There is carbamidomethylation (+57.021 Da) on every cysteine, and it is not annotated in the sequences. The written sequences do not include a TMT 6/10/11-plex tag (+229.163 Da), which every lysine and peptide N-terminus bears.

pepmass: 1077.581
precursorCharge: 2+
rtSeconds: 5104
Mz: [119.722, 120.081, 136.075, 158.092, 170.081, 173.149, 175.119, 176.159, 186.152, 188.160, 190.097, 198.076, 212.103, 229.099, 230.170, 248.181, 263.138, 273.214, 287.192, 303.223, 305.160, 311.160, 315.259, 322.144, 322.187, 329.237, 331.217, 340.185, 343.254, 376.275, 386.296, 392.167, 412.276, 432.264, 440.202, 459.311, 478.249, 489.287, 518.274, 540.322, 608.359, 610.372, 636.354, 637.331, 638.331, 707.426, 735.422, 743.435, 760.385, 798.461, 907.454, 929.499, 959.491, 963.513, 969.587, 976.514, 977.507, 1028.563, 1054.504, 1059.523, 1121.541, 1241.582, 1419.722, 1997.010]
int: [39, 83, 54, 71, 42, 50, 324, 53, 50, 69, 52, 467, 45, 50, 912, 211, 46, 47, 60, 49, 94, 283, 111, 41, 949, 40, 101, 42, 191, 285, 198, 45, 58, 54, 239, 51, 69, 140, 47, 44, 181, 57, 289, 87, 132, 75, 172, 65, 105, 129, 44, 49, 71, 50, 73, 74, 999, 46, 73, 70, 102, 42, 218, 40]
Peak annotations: 175.119 [y1] | 743.435 [y7] | 929.499 [y9] | 1028.563 [y10] | 1419.722 [y13] | 331.217 [b1] | 432.264 [b2] | 489.287 [b3] | 636.354 [b4] | 735.422 [b5] | 963.513 [b7] | 158.092 [y1-NH3] | 303.223 [a1] | 608.359 [a4] | 707.426 [a5] | 120.081 [Imm-F] | 136.075 [Imm-Y] | 230.170 [intact tag]
Call: TTGFVPMYVGEVSPTALR (99%)
PTMs: only the fixed ones
Elemental formula: C95[13C]4H157N22[15N]O28S
Explained intensity: 32%
Bond coverage: 10 of 17
Neutral mass: 2153.147 Da
Order not shown by the fragments: P6-M7, G10-E11, V12-L17

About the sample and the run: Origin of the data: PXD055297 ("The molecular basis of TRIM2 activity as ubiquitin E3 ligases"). The study's record names Homo sapiens and Mus musculus. Sample details: method: TMT isobaric labelling, high pH reversed-phase fractionation, nanoLC-MS/MS DDA; fraction: fraction 3. The enzyme used for digestion was trypsin. How were the ions fragmented? By HCD.